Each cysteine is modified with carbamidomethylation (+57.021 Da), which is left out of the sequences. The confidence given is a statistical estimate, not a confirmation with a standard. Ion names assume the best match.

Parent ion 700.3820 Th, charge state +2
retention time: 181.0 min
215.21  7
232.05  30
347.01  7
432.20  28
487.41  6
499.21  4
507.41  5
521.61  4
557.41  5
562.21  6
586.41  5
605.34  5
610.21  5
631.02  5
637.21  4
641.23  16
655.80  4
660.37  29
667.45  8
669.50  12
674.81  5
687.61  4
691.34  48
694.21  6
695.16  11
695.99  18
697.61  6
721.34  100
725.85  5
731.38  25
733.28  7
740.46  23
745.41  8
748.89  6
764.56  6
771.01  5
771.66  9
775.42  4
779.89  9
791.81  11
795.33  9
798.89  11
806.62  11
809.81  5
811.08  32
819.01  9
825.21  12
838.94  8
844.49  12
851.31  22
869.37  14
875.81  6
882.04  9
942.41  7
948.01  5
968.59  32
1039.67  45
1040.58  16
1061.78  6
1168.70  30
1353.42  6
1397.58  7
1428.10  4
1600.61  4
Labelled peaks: 232.05 -> y2 +GR, 432.20 -> y4 +AE, 660.37 -> y6 +EV, 731.38 -> y7 +A, 844.49 -> y8 +L, 586.41 -> y11^2+ +VEV, 669.50 -> b6, 740.46 -> b7 +A, 869.37 -> b8 +E, 968.59 -> b9 +V, 1039.67 -> b10 +A, 1168.70 -> b11 +E, 215.21 -> y2-NH3, 851.31 -> b8-H2O, 691.34 -> prec-H2O^2+, 1040.58 -> b10 iso1
Best candidate: DLVEVLAEVAEGR
Probability correct: 0.99
Could also be: nothing close
Chemical formula: C60H102N16O22; Mass error: +10.0 ppm; Share of listed intensity explained: 45%; Bond coverage: 8 of 12; Organism: Desulfonema magnum; Measured neutral mass: 1398.749 Da

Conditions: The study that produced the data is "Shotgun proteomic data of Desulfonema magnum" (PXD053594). Species sampled: Desulfonema magnum str. Montpellier. Experimental condition: material: cells; medium: 3-phenylpropanoate; extract: whole-cell lysate, in-solution tryptic digest (shotgun). The peptides come from proteins digested with trypsin. The instrument in this experiment was Bruker Daltonics amaZon series. Fragment m/z values are accurate only to about 0.5.